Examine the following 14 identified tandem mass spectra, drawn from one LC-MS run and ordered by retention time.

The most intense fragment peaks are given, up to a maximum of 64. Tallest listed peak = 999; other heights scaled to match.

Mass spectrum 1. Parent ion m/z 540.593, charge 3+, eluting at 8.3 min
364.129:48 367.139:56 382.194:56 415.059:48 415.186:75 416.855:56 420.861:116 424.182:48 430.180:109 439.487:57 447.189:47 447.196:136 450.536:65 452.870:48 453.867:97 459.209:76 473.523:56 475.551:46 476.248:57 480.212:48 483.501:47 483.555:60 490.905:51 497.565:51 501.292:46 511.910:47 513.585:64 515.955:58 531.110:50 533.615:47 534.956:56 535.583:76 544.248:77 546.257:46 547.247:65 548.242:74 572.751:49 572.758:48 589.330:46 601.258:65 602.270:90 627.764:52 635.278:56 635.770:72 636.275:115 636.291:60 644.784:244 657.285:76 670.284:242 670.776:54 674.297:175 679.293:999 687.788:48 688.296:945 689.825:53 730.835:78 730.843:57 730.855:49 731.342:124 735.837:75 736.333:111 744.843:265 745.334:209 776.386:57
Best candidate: NHDNQRGHGAGGSSIL
Certainty: 99%
Modified residues: none; Backbone bonds with an ion: 8 of 15; Order not shown by the fragments: N1-D3, N4-H8, G9-A10
Fragment matches:
ion	m/z
b(3)	367.139
b(8)++	480.212
b(10)++	544.248
b(11)++	572.751
b(12)++	601.258
b(13)++	644.784
b(14)++	688.296
b(15)++	744.843
b(13)-H2O++	635.770
b(13)-NH3++	636.275
b(14)-H2O++	679.293
b(15)-H2O++	735.837
b(15)-NH3++	736.333

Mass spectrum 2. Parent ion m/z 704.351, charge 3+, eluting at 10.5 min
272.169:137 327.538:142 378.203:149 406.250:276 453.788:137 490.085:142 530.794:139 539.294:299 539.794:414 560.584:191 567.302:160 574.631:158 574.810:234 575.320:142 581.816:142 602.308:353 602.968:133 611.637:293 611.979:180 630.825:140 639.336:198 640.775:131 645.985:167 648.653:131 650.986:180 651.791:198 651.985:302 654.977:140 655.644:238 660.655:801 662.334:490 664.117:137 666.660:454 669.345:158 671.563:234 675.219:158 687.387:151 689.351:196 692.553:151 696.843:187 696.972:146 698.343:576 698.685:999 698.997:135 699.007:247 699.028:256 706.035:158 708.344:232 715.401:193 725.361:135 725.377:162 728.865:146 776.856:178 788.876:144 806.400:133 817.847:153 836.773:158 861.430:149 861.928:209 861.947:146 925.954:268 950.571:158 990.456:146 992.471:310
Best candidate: KGLLQRDHEAEGDSGKEEL
Certainty: 90%
Modified residues: none; Backbone bonds with an ion: 8 of 18; Protein: Endoplasmic reticulum resident protein 27 (Erp27, Q9D8U3); Position in protein: 254-272; Order not shown by the fragments: K1-D7, H8-E9, G12-D13, S14-K16
Fragment matches:
ion	m/z
y(6)	662.334
b(7)++	406.250
b(9)++	539.294
b(10)++	574.810
b(11)++	639.336
b(13)++	725.361
b(16)++	861.430
b(17)++	925.954
b(18)++	990.456
b(11)-NH3++	630.825
b(15)-NH3++	788.876
prec-H2O+++	698.343
prec-NH3+++	698.685
b(16)++ M+1	861.928

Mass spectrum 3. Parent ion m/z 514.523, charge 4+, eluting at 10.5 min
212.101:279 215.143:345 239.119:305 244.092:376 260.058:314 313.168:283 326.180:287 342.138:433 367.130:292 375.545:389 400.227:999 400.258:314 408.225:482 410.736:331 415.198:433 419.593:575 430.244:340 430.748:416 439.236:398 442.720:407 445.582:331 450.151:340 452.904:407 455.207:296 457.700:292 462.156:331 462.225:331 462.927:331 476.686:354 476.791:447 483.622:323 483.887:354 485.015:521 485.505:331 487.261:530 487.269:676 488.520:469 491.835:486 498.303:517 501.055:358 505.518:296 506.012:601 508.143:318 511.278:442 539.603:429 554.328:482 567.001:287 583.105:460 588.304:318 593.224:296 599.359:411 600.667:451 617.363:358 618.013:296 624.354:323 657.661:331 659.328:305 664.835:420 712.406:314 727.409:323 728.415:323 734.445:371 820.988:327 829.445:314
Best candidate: [+42.0106]-SIRVTQKSYKM[+15.9949]STSGPRA
Certainty: 90%
Modified residues: acetylation on the N-terminus and oxidation on M11; Backbone bonds with an ion: 7 of 17; Protein: Keratin, type II cytoskeletal 8 (Krt8, P11679); Position in protein: 2-19; Order not shown by the fragments: S1-V4, K7-K10, M11-S12, G15-A18
Fragment matches:
ion	m/z
y(4)	400.227
y(5)	487.261
y(6)	588.304
y(12)++	664.835
b(4)	498.303
b(5)	599.359
b(6)	727.409
b(10)++	617.363
y(3)-NH3	326.180
a(2)	215.143

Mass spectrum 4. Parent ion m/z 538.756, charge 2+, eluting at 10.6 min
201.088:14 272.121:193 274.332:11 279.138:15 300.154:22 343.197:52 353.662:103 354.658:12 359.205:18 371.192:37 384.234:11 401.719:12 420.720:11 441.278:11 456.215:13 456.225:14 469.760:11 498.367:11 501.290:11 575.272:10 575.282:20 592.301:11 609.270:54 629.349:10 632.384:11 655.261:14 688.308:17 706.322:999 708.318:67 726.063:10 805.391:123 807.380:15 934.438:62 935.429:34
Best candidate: AAEVPSRDTM
Certainty: 90%
Modified residues: none; Backbone bonds with an ion: 4 of 9; Protein: Chromogranin-A (Chga, P26339); Position in protein: 141-150; Order not shown by the fragments: S6-M10
Fragment matches:
ion	m/z
y(5)	609.270
y(6)	706.322
y(6)++	353.662
y(7)	805.391
y(8)	934.438
b(3)	272.121
b(4)	371.192
y(6)-H2O	688.308
a(4)	343.197
int(AE)	201.088
int(AEV)	300.154
int(PSRD)	456.225

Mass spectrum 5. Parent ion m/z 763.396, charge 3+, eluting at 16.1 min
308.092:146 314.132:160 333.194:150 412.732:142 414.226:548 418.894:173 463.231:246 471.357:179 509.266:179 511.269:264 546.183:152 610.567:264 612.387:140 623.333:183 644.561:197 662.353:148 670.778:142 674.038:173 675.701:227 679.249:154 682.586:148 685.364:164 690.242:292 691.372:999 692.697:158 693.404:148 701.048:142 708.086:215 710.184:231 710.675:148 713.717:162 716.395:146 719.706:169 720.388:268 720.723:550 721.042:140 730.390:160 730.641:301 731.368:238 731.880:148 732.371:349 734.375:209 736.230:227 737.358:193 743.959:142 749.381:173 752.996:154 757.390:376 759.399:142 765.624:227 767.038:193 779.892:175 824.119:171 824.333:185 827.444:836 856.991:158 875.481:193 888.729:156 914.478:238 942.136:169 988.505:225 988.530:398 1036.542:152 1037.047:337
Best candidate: [+42.0106]-SSPPEGKLETKAGHPPAVKAGGM
Certainty: 90%
Modified residues: acetylation on the N-terminus; Backbone bonds with an ion: 6 of 22; Protein: Death-associated protein 1 (Dap, Q91XC8); Position in protein: 2-24; Order not shown by the fragments: S1-S2, P4-A12, G13-H14, P16-V18, K19-M23
Fragment matches:
ion	m/z
y(5)	463.231
y(8)	730.390
y(9)	827.444
y(9)++	414.226
y(11)++	511.269
y(21)++	1036.542
y(21)+++	691.372
b(3)	314.132
b(14)++	731.368
b(15)++	779.892
prec-H2O+++	757.390
y(21)++ M+1	1037.047

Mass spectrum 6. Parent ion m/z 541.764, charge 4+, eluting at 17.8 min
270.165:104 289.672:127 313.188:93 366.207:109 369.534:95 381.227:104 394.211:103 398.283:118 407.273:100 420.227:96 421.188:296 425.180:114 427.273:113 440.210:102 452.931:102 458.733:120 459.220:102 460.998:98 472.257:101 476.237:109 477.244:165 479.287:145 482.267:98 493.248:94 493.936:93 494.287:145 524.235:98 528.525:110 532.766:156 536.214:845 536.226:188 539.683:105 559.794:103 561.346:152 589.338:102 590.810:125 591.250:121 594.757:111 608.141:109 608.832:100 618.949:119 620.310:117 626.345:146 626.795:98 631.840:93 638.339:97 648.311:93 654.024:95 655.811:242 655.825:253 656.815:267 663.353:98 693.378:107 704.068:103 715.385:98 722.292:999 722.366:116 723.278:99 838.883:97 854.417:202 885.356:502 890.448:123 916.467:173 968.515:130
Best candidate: VKHASMAEPKTVYWDRDM
Certainty: 90%
Modified residues: none; Backbone bonds with an ion: 7 of 17; Protein: Beta-2-microglobulin (B2m, P01887); Position in protein: 102-119; Order not shown by the fragments: V1-E8, K10-T11, R16-M18
Fragment matches:
ion	m/z
y(3)	421.188
y(4)	536.214
y(5)	722.292
y(6)	885.356
y(10)++	655.811
b(8)	854.417
b(9)++	476.237
b(11)++	590.810
b(11)+++	394.211
b(12)-NH3++	631.840
int(PKTVY)	589.338

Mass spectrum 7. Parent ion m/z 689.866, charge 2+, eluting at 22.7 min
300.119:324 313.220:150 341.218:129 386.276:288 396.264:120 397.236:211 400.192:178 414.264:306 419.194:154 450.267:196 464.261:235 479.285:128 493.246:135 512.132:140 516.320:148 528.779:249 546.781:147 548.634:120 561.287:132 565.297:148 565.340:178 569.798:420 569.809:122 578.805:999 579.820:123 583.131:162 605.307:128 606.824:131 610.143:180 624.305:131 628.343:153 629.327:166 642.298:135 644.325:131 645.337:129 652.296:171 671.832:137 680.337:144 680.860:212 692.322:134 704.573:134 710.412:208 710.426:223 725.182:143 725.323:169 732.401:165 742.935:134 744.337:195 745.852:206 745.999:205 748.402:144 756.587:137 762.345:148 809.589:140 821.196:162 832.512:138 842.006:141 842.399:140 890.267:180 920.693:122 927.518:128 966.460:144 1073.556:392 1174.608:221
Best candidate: KLATPAQFSETVS
Certainty: 90%
Modified residues: none; Backbone bonds with an ion: 5 of 12; Order not shown by the fragments: K1-A3, P5-Q7, F8-E10, V12-S13
Fragment matches:
ion	m/z
b(3)	313.220
b(4)	414.264
b(7)	710.426
b(10)	1073.556
b(11)	1174.608
b(4)-H2O	396.264
b(4)-NH3	397.236
b(6)-NH3	565.340
b(10)-NH3++	528.779
b(11)-H2O++	578.805
b(12)-H2O++	628.343
a(4)	386.276
prec-H2O++	680.860

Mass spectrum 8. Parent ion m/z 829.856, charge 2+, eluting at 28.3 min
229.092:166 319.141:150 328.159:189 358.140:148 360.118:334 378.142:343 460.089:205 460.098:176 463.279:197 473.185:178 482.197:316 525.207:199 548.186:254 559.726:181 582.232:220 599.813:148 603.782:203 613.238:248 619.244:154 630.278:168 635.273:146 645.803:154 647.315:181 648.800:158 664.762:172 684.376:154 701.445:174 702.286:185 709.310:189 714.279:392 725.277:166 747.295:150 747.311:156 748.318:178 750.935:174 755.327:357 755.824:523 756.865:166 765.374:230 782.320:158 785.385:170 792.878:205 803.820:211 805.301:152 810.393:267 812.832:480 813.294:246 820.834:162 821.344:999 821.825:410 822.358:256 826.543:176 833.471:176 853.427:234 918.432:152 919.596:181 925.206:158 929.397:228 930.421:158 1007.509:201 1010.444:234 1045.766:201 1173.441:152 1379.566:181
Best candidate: QGAAGNMKGMMGFNNM
Certainty: 90%
Modified residues: none; Backbone bonds with an ion: 6 of 15; Order not shown by the fragments: Q1-A4, G5-M7, K8-M11
Fragment matches:
ion	m/z
y(3)	378.142
y(4)	525.207
y(5)	582.232
b(4)	328.159
b(7)	630.278
b(15)++	755.327
b(6)-NH3	482.197
b(7)-NH3	613.238
b(10)-NH3	929.397
prec-H2O++	820.834
prec-NH3++	821.344
int(GFN)	319.141
b(15)++ M+1	755.824

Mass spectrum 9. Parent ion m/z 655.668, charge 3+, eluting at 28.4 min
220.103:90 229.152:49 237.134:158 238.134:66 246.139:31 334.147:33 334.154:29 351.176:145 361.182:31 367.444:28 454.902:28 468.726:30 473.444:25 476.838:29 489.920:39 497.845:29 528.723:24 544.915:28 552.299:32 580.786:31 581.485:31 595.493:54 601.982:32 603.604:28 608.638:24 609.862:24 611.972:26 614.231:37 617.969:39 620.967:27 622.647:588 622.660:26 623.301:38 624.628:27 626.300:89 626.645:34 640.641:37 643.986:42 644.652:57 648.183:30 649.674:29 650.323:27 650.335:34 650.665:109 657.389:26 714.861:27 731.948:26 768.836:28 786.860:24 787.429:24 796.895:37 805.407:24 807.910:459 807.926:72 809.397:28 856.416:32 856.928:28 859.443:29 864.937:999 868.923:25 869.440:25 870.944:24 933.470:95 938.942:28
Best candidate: VHNPSRPWWERYQPI
Certainty: 90%
Modified residues: none; Backbone bonds with an ion: 5 of 14; Order not shown by the fragments: P4-W9, E10-Q13, P14-I15
Fragment matches:
ion	m/z
y(2)	229.152
y(6)	805.407
y(12)++	807.910
y(13)++	864.937
y(14)++	933.470
b(2)	237.134
b(3)	351.176
b(9)++	580.786
b(13)++	868.923
y(13)-NH3++	856.416
b(3)-NH3	334.154
b(11)-NH3++	714.861
prec-H2O+++	649.674

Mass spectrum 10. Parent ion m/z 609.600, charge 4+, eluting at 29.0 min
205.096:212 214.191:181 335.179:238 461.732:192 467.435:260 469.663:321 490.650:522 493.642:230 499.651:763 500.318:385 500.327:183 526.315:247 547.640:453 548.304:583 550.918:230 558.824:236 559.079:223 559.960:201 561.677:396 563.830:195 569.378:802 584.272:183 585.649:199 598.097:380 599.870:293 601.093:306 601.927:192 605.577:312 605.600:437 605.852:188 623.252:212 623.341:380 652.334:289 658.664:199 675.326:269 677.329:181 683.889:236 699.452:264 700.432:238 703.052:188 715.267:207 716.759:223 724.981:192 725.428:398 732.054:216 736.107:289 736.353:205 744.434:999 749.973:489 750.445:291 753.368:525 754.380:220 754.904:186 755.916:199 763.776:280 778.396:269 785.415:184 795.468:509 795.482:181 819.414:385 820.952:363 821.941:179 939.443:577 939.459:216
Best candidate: SLRVLPEFKKKAVWTRAYGW
Certainty: 90%
Modified residues: none; Backbone bonds with an ion: 7 of 19; Protein: Focadhesin (Focad, A2AKG8); Position in protein: 1779-1798; Order not shown by the fragments: S1-L5, P6-E7, F8-K10, K11-V13, T15-Y18
Fragment matches:
ion	m/z
y(1)	205.096
y(6)	753.368
y(7)	939.443
y(13)++	820.952
y(13)+++	547.640
b(5)	569.378
b(7)	795.468
b(10)++	599.870
b(13)+++	499.651
b(14)+++	561.677
b(18)+++	725.428
b(19)+++	744.434
y(6)-NH3	736.353

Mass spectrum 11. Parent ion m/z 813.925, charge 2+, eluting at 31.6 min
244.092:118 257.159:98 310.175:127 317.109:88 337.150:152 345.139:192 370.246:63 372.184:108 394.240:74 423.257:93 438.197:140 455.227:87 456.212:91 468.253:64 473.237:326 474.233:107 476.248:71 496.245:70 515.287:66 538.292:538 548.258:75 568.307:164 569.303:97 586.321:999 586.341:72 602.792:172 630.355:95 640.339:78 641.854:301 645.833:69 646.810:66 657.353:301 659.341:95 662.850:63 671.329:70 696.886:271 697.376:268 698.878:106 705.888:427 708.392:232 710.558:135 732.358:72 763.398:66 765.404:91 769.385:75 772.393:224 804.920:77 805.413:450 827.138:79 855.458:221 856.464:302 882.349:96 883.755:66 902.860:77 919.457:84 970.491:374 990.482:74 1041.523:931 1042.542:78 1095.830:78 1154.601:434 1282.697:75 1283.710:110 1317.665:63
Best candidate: TDQKIADFAVDLYK
Certainty: 99%
Modified residues: none; Backbone bonds with an ion: 12 of 13; Protein: Serpin I2 (Serpini2, Q9JK88); Position in protein: 22-35; Order not shown by the fragments: Y13-K14
Fragment matches:
ion	m/z
y(2)	310.175
y(3)	423.257
y(4)	538.292
y(6)	708.392
y(7)	855.458
y(8)	970.491
y(9)	1041.523
y(10)	1154.601
y(11)	1282.697
y(11)++	641.854
y(12)++	705.888
y(13)++	763.398
b(3)	345.139
b(4)	473.237
b(5)	586.321
b(6)	657.353
b(7)	772.393
b(8)	919.457
b(9)	990.482
b(11)++	602.792
b(12)	1317.665
b(12)++	659.341
y(12)-H2O++	696.886
y(12)-NH3++	697.376
b(4)-H2O	455.227
b(4)-NH3	456.212
b(5)-H2O	568.307
b(5)-NH3	569.303
b(6)-NH3	640.339
b(13)-NH3++	732.358
prec-H2O++	804.920
prec-NH3++	805.413
int(DQ)	244.092
int(QK)	257.159
int(QKI)	370.246
int(DQK)	372.184
y(11) M+1	1283.710

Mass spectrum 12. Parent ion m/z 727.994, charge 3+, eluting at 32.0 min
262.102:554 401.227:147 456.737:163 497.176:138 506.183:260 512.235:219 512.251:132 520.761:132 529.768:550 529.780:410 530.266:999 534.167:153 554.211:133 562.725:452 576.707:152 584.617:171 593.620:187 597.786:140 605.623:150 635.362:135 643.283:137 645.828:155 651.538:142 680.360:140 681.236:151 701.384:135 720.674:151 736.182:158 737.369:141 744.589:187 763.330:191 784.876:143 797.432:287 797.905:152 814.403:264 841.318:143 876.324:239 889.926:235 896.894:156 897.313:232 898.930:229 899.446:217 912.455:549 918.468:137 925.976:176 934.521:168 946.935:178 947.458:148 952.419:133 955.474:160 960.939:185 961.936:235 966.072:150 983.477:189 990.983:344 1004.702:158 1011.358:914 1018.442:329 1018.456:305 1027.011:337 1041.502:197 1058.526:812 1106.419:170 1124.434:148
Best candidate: FTDDSDSENLPFRPEGLDQ
Certainty: 90%
Modified residues: none; Backbone bonds with an ion: 7 of 18; Protein: Peptide YY (Pyy, Q9EPS2); Position in protein: 79-97; Order not shown by the fragments: F1-D6, S7-E8, P11-F12, R13-L17
Fragment matches:
ion	m/z
y(2)	262.102
y(7)	814.403
y(9)	1058.526
y(9)++	529.768
b(6)	681.236
b(8)	897.313
b(9)	1011.358
b(10)	1124.434
b(17)++	960.939
b(18)++	1018.442
y(9)-NH3	1041.502
y(9)-H2O++	520.761
b(10)-H2O	1106.419
b(17)-NH3++	952.419
int(PFR)	401.227
int(PEGLD)	512.235

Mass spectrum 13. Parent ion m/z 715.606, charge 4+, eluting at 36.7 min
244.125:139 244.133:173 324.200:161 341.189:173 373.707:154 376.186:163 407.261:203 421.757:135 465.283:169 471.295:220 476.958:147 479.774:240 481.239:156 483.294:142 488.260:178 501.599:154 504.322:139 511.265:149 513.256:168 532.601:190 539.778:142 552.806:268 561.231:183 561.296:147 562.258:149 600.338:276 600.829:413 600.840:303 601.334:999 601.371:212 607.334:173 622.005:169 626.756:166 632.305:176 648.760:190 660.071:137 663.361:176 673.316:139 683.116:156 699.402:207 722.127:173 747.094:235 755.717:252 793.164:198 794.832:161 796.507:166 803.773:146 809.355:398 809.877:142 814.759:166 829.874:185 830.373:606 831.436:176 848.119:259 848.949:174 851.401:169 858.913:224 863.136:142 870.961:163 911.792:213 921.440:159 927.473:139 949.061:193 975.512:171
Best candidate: KGEMDTFPTFKFDDPKFEVIDKPQ
Certainty: 90%
Modified residues: none; Backbone bonds with an ion: 7 of 23; Protein: ATP synthase peripheral stalk subunit F6, mitochondrial (Atp5pf, P97450); Position in protein: 84-107; Order not shown by the fragments: K1-D5, T6-F7, P8-D14, P15-K16, F17-E18, I20-K22, P23-Q24
Fragment matches:
ion	m/z
y(2)	244.133
y(5)	600.338
y(6)	699.402
y(8)	975.512
y(8)++	488.260
y(10)++	600.840
b(5)	561.231
b(7)	809.355
b(14)++	830.373

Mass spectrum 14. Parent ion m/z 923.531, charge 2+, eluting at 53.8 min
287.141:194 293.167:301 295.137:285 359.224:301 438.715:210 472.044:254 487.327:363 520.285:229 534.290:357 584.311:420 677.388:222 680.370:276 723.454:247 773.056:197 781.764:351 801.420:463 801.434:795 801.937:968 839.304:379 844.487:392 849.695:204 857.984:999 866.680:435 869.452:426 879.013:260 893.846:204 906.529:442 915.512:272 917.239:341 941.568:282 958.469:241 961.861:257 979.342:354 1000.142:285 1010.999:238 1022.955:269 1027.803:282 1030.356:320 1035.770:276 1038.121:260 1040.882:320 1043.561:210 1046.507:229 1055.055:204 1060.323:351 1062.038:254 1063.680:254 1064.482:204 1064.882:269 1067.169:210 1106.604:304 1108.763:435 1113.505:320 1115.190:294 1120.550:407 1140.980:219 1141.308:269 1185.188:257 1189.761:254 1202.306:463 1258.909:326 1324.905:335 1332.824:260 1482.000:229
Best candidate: [+42.0106]-ANSLRGEVLTLYKNLL
Certainty: 90%
Modified residues: acetylation on the N-terminus; Backbone bonds with an ion: 5 of 15; Protein: Electron transfer flavoprotein regulatory factor 1 (Etfrf1, Q91V16); Position in protein: 2-17; Order not shown by the fragments: A1-R5, G6-V8, L9-Y12, K13-N14
Fragment matches:
ion	m/z
y(4)	487.327
b(5)	584.311
b(8)	869.452
b(12)++	680.370
b(14)++	801.434
b(15)++	857.984
b(14)++ M+1	801.937

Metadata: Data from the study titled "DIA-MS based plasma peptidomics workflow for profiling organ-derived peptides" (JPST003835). Species of origin: Mus musculus. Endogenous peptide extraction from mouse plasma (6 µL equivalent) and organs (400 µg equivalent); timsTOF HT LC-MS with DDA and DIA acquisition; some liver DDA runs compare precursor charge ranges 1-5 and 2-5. Sample details: material: pancreas; extract: endogenous peptide extract. These peptides were analyzed without prior protease digestion. MS instrument: timsTOF HT.